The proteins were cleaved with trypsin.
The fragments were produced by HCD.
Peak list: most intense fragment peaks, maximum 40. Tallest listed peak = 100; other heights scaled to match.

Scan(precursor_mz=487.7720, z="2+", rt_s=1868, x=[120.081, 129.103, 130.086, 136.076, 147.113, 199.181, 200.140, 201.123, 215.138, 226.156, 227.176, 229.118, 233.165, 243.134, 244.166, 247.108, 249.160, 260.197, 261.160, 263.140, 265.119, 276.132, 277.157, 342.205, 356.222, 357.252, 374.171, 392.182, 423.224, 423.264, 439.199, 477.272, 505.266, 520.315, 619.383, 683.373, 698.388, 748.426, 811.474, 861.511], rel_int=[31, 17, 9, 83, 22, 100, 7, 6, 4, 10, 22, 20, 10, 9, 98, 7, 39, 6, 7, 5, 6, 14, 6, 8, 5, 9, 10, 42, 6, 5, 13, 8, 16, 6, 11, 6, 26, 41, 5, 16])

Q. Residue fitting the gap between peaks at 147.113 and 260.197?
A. The separation is 113.084, consistent with leucine or isoleucine (L/I) at residue mass 113.084.

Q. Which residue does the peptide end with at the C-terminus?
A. K, that is, lysine.

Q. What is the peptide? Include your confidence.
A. YIFQYIK 99%

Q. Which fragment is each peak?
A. 120.081 is immonium F | 129.103 is y1-H2O | 130.086 is y1-NH3 | 136.076 is immonium Y | 147.113 is y1 | 249.160 is a2 | 260.197 is y2 | 277.157 is b2 | 423.264 is y3 | 439.199 is int(FQY) | 698.388 is y5 | 811.474 is y6
Probably mixed in: IIEVYIPK, charge 2, m/z 487.80; its peaks: 227.176 is b2 | 244.166 is y2 | 356.222 is b3 | 357.252 is y3 | 520.315 is y4 | 619.383 is y5 | 748.426 is y6 | 861.511 is y7